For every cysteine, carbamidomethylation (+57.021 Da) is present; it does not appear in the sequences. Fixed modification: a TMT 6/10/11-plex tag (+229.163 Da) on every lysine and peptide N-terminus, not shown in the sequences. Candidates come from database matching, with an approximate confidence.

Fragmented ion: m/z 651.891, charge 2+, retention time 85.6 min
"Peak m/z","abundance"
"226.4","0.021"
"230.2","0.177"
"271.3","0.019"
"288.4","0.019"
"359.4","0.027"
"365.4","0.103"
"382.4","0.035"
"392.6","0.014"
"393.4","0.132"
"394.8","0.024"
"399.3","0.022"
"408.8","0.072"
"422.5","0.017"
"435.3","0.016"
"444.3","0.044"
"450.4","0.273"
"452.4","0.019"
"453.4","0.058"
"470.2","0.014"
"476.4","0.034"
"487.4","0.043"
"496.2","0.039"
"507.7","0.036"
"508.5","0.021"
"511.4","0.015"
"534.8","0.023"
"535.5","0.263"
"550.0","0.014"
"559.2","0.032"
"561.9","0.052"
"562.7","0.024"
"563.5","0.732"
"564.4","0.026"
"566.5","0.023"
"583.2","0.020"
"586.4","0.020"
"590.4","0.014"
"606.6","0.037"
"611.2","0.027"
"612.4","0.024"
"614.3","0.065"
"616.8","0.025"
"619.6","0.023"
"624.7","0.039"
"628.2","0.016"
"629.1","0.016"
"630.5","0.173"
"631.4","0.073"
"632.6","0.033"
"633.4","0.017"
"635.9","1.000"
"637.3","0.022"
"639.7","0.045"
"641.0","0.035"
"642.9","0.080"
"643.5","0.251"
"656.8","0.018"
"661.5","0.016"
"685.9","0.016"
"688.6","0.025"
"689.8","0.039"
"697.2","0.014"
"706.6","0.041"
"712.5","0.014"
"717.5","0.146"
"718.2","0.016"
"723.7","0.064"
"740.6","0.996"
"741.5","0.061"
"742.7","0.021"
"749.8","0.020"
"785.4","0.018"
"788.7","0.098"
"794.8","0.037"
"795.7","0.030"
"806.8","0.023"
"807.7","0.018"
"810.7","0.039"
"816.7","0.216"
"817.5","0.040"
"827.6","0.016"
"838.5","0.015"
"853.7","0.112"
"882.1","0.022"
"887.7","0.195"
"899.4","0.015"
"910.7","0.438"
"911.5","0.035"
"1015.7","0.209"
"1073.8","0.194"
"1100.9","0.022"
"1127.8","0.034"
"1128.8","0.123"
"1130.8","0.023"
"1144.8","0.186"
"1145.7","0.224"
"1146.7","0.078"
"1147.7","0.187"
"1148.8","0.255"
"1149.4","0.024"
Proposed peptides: {"YGLPGVAQLR": "99%"}
Modifications: only the fixed ones
Formula: C57[13C]4H100N15[15N]O15
Theoretical neutral mass: 1301.7659 Da
Explained intensity: 49%
Bonds covered: 9 of 9
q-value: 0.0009
Protein: Endonuclease G, mitochondrial (Endog, O08600)
Organism: Mus musculus
Neutral mass: 1301.767 Da
Residues the ladder does not order: none
Explained peaks:
288.4 → y2
365.4 → a1
393.4 → b1
450.4 → b2
487.4 → y4
535.5 → a3
563.5 → b3
564.4 → b3 isotope
586.4 → y5
643.5 → y6
717.5 → b5
740.6 → y7
741.5 → y7 isotope
816.7 → b6
817.5 → b6 isotope
853.7 → y8
887.7 → b7
910.7 → y9
911.5 → y9 isotope
1015.7 → b8
1128.8 → b9

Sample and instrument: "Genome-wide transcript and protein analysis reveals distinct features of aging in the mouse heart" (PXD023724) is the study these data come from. Sample organism: Mus musculus. Whole hearts lysed in SDS buffer, reduced/alkylated, methanol/chloroform precipitated, Lys-C/trypsin digested, TMT 10-plex labelled, basic reversed-phase fractionated into 24 fractions, LC-MS/MS on Orbitrap Fusion. Sample details: strain: Diversity Outbred; material: heart; mixed in run: 10 mice of ages 6, 12 and 18 months, both sexes. Digestion: trypsin. Fragment spectra were generated by CID and measured on Orbitrap Fusion. Fragment m/z values are accurate only to about 0.5.